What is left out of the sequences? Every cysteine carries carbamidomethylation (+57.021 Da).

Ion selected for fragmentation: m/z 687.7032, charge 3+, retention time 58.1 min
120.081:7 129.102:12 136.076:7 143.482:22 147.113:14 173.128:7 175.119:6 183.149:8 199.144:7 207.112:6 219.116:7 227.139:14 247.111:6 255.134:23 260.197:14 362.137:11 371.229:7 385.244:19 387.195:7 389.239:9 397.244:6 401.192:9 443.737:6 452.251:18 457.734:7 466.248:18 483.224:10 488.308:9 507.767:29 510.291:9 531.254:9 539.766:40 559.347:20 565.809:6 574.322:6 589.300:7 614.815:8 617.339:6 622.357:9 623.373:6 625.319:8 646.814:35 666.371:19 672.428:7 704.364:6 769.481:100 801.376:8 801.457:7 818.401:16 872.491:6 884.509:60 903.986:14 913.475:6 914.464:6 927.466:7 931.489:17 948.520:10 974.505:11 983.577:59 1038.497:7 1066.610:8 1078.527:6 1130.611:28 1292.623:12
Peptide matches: no peptide assigned
Neutral mass: 2060.088 Da

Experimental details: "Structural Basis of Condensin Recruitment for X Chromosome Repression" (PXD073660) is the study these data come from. Sampled organism(s): Caenorhabditis elegans. The study asks how the C. elegans dosage compensation condensin IDC is recruited to the X chromosomes and identifies SDC-3 as an adaptor binding the DPY-27 elbow. Purified recombinant condensin IDC subcomplexes and SDC-3 fragments were cross-linked with BS3 and analysed by cross-linking mass spectrometry to support cryo-EM structural modelling. Digestion of the proteins employed trypsin. Mass spectrometer used: Orbitrap Ascend.